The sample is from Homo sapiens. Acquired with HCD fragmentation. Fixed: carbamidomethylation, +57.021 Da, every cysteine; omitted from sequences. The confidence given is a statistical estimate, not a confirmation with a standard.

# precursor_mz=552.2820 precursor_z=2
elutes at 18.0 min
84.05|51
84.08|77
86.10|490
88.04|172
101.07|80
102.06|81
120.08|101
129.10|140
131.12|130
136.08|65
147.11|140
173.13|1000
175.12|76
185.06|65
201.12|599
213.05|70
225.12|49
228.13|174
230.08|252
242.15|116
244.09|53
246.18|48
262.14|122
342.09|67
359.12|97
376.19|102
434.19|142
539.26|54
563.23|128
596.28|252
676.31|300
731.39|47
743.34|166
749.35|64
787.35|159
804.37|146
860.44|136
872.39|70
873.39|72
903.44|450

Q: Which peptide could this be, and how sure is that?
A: TVVQLEGDN(deam)K
Confidence: 0.99

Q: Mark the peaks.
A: 84.05: immonium E-H2O; 84.08: immonium K-NH3; 86.10: immonium L/I; 88.04: immonium D; 101.07: immonium Q; 102.06: immonium E; 129.10: y1-H2O; 147.11: y1; 173.13: a2; 201.12: b2; 228.13: internal VQ; 242.15: internal QL; 262.14: y2; 434.19: y4; 563.23: y5; 676.31: y6; 787.35: y7-NH3; 804.37: y7; 903.44: y8

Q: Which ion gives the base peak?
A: For m/z 173.13, the assignment is a2: the first 2 residues (TV), charge 1+, minus CO.

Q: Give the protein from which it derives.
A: Fatty acid-binding protein, liver (FABP1, P07148), residues 81 to 90.

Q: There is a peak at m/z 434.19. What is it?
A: The identity of the m/z 434.19 peak is y4: the last 4 residues (GDNK), charge 1+.